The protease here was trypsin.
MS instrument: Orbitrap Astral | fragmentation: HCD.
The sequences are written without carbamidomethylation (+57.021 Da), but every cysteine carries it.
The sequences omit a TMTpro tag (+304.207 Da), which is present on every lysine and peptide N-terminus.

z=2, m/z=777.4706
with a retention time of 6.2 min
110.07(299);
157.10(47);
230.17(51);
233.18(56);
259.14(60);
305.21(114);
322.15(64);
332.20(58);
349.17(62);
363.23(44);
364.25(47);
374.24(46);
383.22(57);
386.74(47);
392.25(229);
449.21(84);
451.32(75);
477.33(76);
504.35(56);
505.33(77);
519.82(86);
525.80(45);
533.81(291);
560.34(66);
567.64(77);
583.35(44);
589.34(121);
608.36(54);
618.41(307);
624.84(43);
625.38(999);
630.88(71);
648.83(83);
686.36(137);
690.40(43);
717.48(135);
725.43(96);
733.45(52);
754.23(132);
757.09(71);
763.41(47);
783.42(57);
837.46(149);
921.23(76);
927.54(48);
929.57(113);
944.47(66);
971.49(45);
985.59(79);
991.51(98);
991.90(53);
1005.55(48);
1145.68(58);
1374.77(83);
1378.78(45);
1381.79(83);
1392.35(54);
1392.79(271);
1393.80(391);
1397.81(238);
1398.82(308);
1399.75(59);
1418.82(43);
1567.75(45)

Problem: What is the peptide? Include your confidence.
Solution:
  SLLVPDHVITR, 0.99

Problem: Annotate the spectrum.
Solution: 110.07 (immonium H), 259.14 (y2-NH3), 305.21 (whole tag), 364.25 (a1), 392.25 (b1), 449.21 (internal-VPDH), 477.33 (a2), 505.33 (b2), 533.81 (b7 2+), 583.35 (b8 2+), 608.36 (y5-NH3), 618.41 (b3), 625.38 (y5), 630.88 (b9-H2O 2+), 690.40 (b10 2+), 717.48 (b4), 837.46 (y7), 929.57 (b6), 1145.68 (y10-NH3)